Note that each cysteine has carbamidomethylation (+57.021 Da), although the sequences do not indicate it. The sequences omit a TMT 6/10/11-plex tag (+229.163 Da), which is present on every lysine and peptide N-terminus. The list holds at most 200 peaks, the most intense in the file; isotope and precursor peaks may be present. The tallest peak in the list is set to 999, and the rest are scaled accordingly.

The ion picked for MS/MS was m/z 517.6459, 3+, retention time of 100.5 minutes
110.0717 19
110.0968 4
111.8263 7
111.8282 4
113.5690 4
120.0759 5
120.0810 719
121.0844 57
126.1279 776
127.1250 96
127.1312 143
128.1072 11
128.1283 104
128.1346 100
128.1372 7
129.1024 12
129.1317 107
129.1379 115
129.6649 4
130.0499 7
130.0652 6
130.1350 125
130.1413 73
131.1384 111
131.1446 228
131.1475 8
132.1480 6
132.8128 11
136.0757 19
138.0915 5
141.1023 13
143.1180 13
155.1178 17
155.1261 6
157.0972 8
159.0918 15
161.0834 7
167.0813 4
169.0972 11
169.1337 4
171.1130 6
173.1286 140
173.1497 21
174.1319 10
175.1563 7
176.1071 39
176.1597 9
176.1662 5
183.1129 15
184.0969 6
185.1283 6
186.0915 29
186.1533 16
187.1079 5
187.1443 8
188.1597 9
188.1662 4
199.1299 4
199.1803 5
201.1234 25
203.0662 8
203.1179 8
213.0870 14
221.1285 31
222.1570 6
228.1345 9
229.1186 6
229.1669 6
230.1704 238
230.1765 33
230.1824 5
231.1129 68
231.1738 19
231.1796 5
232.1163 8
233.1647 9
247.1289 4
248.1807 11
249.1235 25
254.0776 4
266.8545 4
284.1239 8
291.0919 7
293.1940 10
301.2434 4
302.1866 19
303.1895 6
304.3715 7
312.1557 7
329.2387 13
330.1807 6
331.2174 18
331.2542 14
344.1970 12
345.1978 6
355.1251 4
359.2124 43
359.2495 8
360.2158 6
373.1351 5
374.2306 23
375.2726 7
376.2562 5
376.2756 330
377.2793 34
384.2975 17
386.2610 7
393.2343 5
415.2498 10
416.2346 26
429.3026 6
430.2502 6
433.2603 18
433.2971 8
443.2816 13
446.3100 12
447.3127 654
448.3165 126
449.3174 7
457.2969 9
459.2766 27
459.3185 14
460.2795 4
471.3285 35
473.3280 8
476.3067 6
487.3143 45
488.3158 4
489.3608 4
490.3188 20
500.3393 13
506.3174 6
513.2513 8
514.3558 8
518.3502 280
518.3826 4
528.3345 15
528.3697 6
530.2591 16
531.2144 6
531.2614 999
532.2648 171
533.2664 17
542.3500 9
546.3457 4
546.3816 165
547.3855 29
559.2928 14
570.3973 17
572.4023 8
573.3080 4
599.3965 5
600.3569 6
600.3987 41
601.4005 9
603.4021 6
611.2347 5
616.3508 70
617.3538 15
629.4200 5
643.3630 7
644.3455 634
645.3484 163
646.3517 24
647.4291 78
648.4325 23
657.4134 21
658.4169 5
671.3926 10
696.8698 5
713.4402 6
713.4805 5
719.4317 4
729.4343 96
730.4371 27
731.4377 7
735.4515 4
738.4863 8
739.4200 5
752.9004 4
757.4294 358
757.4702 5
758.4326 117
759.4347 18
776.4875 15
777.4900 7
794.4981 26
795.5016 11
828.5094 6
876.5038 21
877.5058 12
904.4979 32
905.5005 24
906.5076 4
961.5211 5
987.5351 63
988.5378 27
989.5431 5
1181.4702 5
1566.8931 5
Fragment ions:
376.2756  y1
447.3127  y2
546.3816  y3
647.4291  y4
794.4981  y5
359.2124  b1
416.2346  b2
531.2614  b3
644.3455  b4
757.4294  b5
904.4979  b6
359.2495  y1-NH3
429.3026  y2-H2O
528.3697  y3-H2O
629.4200  y4-H2O
776.4875  y5-H2O
513.2513  b3-H2O
739.4200  b5-H2O
987.5351  b7-H2O
331.2174  a1
616.3508  a4
729.4343  a5
876.5038  a6
143.1180  internal-VA-CO
171.1130  internal-VA
173.1286  internal-TV-CO
183.1129  internal-TV-H2O
201.1234  internal-TV
221.1285  internal-FT-CO
229.1186  internal-DL
231.1129  internal-FT-H2O
249.1235  internal-FT
120.0810  Imm-F
230.1704  tag ion
126.1279  reporter ion
127.1250  reporter ion
127.1312  reporter ion
128.1283  reporter ion
128.1346  reporter ion
128.1372  reporter ion
129.1317  reporter ion
129.1379  reporter ion
130.1350  reporter ion
130.1413  reporter ion
131.1384  reporter ion
131.1446  reporter ion
131.1475  reporter ion
121.0844  Imm-F 13C
132.1480  reporter ion 13C
174.1319  internal-TV-CO 13C
232.1163  internal-FT-H2O 13C
360.2158  b1 13C
377.2793  y1 13C
448.3165  y2 13C
449.3174  y2 13C2
532.2648  b3 13C
533.2664  b3 13C2
547.3855  y3 13C
617.3538  a4 13C
645.3484  b4 13C
646.3517  b4 13C2
648.4325  y4 13C
730.4371  a5 13C
731.4377  a5 13C2
758.4326  b5 13C
759.4347  b5 13C2
777.4900  y5-H2O 13C
795.5016  y5 13C
877.5058  a6 13C
905.5005  b6 13C
906.5076  b6 13C2
988.5378  b7-H2O 13C
989.5431  b7-H2O 13C2
Peptide candidates:
1. EGDLLFTVAK (prob. 99%)
Modifications: only the fixed ones; Elemental formula: C66[13C]8H121N13[15N]2O20; Share of listed intensity explained: 84%; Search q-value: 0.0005; Order not shown by the fragments: none

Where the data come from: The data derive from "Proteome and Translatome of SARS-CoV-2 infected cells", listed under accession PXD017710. Species of origin: Homo sapiens. Conditions of this sample: run type: fraction series; material: cells; fraction: 5. Digestion protease: trypsin. Mass spectrometer: Q Exactive HF. Fragmentation method: HCD.